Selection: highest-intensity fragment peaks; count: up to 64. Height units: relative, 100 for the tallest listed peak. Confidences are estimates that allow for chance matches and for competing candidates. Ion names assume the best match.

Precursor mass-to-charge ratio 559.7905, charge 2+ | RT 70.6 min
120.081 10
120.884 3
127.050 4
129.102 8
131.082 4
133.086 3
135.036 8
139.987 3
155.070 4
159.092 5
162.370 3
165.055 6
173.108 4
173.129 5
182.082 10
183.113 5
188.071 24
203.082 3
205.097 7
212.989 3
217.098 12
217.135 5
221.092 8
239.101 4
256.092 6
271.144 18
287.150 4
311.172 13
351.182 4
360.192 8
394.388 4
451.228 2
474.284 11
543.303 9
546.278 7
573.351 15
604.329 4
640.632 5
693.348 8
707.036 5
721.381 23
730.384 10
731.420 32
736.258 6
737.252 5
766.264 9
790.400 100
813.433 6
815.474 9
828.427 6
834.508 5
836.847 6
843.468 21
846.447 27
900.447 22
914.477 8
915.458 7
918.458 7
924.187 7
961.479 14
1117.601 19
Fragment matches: {"205.10": "y1", "546.28": "y4", "693.35": "y5", "790.40": "y6", "918.46": "y7", "914.48": "b8", "183.11": "b2-H2O", "311.17": "b3-H2O", "173.13": "a2", "120.08": "immonium F", "159.09": "immonium W"}
Best match: VTQPFGQRW
Match confidence: 99%
Other contenders: none in contention
Modified residues: none
Monoisotopic mass: 1117.5669 Da
Matched intensity: 28%
Residues whose order the peaks leave open: V1-T2, G6-R8

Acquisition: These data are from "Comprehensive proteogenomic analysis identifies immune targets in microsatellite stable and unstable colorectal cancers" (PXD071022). Species of origin: Homo sapiens. Conditions of this sample: material: primary tumor tissue (colon); clinical group: colorectal adenocarcinoma; extract: HLA class I peptides (W6/32 immunoprecipitation). No protease was added before measurement. MS used: Orbitrap Ascend.